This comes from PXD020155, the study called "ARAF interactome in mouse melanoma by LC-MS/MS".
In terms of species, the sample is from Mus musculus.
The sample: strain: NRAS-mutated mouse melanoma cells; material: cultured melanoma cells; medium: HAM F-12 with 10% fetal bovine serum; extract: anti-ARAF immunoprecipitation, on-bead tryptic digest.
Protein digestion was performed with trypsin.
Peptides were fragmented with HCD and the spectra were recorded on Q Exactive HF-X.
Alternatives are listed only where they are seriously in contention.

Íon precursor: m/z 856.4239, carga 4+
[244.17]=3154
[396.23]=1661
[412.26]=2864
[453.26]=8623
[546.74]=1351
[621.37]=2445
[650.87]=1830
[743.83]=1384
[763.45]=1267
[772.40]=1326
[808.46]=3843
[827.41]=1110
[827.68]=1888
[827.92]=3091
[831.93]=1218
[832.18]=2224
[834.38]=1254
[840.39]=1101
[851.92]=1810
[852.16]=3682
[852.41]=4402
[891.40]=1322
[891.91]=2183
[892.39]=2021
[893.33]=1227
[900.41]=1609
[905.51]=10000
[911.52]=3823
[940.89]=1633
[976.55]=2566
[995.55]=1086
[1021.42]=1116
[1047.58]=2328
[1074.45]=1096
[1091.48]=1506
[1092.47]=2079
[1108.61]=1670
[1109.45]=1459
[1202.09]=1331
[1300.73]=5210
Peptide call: QEQHEEEKAPEVS(+79.97)PAQPKPGVAAPPEVAPAPK, fairly high
Modified residues: phosphorylation on S13 | Chemical formula: C147H233N40O52P | Calculated mass: 3421.6555 Da | Matched intensity: 74% | Protein: Protein PRRC2C (Prrc2c, Q3TLH4) | Location: 90-121 | Protein's organism: Mus musculus | Residues whose order the peaks leave open: Q1-S13, P14-K18, P19-V21, P25-A28, P29-A30, P31-K32
Fragment assignments: 905.51 y9; 453.26 y9²⁺; 1300.73 y14; 852.41 precursor-NH3⁴⁺ M+1; 808.46 y8; 911.52 y19²⁺; 852.16 precursor-NH3⁴⁺; 244.17 y2; 412.26 y4; 976.55 y10; 1047.58 y11; 832.18 precursor-H3PO4⁴⁺ M+1; 1092.47 b9-NH3; 650.87 y14²⁺; 851.92 precursor-H2O⁴⁺; 1108.61 y23-H3PO4²⁺; 396.23 int(PGVAA); 940.89 b16-NH3²⁺; 900.41 b16-H3PO4²⁺; 1091.48 b9-H2O; 546.74 b9-NH3²⁺; 893.33 b7-NH3; 831.93 precursor-H3PO4⁴⁺; 1021.42 b8-NH3